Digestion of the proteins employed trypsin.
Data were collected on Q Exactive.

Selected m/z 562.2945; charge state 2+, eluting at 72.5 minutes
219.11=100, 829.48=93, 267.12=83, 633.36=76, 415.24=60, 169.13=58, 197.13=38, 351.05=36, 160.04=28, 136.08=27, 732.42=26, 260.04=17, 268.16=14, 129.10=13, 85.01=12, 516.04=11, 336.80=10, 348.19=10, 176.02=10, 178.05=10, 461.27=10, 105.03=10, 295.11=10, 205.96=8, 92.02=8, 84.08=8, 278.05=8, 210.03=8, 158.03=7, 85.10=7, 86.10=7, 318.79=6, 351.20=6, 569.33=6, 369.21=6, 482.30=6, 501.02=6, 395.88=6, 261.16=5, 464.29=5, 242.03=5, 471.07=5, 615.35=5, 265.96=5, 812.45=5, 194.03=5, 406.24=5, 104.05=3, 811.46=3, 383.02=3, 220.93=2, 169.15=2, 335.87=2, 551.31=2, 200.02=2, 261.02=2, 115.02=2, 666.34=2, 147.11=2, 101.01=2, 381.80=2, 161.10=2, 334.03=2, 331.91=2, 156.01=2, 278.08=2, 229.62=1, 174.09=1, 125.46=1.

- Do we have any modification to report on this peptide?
  None.

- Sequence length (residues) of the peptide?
  Number of residues: 10.

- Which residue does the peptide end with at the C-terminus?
  K (lysine).

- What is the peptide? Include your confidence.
  YMPVATLSNK
Conf.: near certain

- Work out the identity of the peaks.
  84.08 immonium K-17, 86.10 immonium L/I, 104.05 immonium M, 129.10 y1-18, 136.08 immonium Y, 147.11 y1, 169.13 int. PV-28, 197.13 int. PV, 261.16 y2, 267.12 a2, 268.16 int. PVA, 295.11 b2, 348.19 y3, 369.21 int. PVAT, 406.24 y8-18^2, 415.24 y8^2, 461.27 y4, 482.30 int. PVATL, 569.33 int. PVATLS, 615.35 y6-18, 633.36 y6, 732.42 y7, 811.46 y8-18, 812.45 y8-17, 829.48 y8